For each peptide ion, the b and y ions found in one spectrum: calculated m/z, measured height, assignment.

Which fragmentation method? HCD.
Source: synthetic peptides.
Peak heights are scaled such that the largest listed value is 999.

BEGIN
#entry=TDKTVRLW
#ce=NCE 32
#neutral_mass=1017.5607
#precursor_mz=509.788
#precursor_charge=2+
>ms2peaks
205.0972;809(y1)  217.0819;110(b2)  318.1812;50(y2)  345.1768;60(b3)
351.2007;60(b6++)  401.7503;280(y6++)  407.7427;70(b7++)  446.2245;60(b4)
459.2638;130(y7++)  474.2823;120(y3)  573.3508;380(y4)  674.3984;999(y5)
701.3940;50(b6)  802.4934;300(y6)  917.5203;40(y7)
END

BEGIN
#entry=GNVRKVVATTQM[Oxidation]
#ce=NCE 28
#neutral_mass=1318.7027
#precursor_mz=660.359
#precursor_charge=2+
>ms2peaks
166.0532;579(y1)  172.0717;70(b2)  294.1118;659(y2)  395.1595;549(y3)
427.2412;90(b4)  496.2072;320(y4)  513.8063;120(b10++)  555.3362;120(b5)
567.2443;340(y5)  577.8356;999(b11++)  654.4045;460(b6)  666.3127;190(y6)
753.4730;889(b7)  824.5101;759(b8)  925.5578;569(b9)  1026.6055;589(b10)
1154.6641;400(b11)
END

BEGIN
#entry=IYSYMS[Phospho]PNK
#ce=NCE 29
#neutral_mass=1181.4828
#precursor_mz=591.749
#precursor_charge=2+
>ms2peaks
147.1128;120(y1)  277.1547;380(b2)  358.2085;260(y3)  364.1867;70(b3)
656.2473;60(y5)  819.3107;110(y6)  906.3427;999(y7)  1069.4060;250(y8)
END

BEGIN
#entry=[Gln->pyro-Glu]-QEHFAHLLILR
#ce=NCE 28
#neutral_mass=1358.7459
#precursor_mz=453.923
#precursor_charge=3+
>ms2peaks
175.1190;130(y1)  241.0819;10(b2)  288.2030;140(y2)  314.2312;40(y5++)
367.1562;539(b6++)  378.1408;240(b3)  382.7607;200(y6++)  401.2871;619(y3)
418.2793;120(y7++)  423.6983;220(b7++)  480.2403;70(b8++)  491.8135;230(y8++)
514.3712;999(y4)  525.2092;110(b4)  536.7823;10(b9++)  560.3429;60(y9++)
596.2463;220(b5)  627.4552;410(y5)  733.3052;470(b6)  764.5141;20(y6)
835.5512;20(y7)  846.3893;50(b7)  959.4734;20(b8)  982.6196;10(y8)
END

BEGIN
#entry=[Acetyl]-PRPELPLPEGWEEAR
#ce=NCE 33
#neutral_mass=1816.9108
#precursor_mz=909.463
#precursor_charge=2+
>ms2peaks
175.1190;849(y1)  246.1561;689(y2)  296.1717;959(b2)  375.1987;310(y3)
522.2671;410(b4)  635.3511;280(b5)  747.3420;549(y6)  761.8804;130(y13++)
845.4880;999(b7)  973.4374;420(y8)  1071.5834;440(b9)  1128.6047;190(b10)
1183.5742;789(y10)  1296.6583;370(y11)  1443.7267;210(b12)  1522.7537;939(y13)
1572.7693;210(b13)
END